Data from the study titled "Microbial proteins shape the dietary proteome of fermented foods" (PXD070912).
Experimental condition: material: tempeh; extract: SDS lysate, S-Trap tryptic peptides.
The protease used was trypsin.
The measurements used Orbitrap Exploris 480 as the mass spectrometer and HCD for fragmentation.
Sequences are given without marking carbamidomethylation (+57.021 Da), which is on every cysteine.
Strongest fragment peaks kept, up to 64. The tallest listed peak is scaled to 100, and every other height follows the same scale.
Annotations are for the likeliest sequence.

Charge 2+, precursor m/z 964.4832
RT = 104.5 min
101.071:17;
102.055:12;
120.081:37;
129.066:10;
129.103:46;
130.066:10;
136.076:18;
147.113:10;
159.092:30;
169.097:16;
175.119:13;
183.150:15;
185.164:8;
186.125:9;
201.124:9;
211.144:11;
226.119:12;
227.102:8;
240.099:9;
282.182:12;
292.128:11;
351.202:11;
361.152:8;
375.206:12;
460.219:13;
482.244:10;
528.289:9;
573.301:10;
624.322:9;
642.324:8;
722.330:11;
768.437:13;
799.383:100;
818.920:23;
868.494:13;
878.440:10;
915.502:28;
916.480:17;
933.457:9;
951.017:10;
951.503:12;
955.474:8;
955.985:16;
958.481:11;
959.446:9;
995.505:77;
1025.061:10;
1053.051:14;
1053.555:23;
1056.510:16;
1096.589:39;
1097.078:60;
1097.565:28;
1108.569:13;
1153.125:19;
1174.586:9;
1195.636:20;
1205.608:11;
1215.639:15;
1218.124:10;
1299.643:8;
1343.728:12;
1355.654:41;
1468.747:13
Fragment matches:
- y(1)+, 147.113
- y(3)+, 351.202
- y(4)+, 482.244
- y(7)+, 799.383
- y(9)+, 995.505
- y(10)+, 1108.569
- y(11)+, 1195.636
- y(12)+, 1355.654
- y(13)+, 1468.747
- y(15)++, 818.920
- b(3)+, 292.128
- b(5)+, 460.219
- b(6)+, 573.301
- b(9)+, 933.457
- y(1)-H2O+, 129.103
- y(2)-H2O+, 186.125
- p-H2O++, 955.474
- int. PAI, 282.182
- int. ICS, 361.152
- imm F, 120.081
- imm Y, 136.076
Peptide: GFSPAICSLPVPGYMFGK
Chance of being right: 0.99
Precursor mass error: +7.6 ppm
Explained intensity: 43%
Bond coverage: 10 of 17
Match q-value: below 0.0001
Stretches of unproven order: G1-S3, P4-A5, P10-V11, P12-Y14, F16-G17